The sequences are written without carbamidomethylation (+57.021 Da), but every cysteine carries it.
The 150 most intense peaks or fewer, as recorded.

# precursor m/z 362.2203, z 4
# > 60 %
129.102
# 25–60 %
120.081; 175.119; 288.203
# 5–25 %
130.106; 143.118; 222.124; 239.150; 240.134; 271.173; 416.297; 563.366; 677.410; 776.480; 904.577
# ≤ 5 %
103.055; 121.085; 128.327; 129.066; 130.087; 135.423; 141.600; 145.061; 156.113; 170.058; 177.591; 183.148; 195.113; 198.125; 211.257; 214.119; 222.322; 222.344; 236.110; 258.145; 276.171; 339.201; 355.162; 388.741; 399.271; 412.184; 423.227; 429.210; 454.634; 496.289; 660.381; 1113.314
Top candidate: KTFDGLLNIRIR - 45%
Measured neutral mass: 1444.852 Da
Fragment annotation: y2 (288.203) | F immonium (120.081) | y1 (175.119) | y2-NH3 (271.173) | F immonium iso1 (121.085)

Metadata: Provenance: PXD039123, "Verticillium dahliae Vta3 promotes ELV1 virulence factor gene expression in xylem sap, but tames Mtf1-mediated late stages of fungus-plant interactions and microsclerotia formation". Organism: Verticillium dahliae JR2. The sample: strain: JR2; material: mycelium; medium: potato dextrose medium; time: 5 days growth; extract: GFP-Trap pull-down eluate. Proteins were digested with trypsin. Note that the instrument was Q Exactive HF. The software merged each recognised isotope cluster into one peak at charge 1.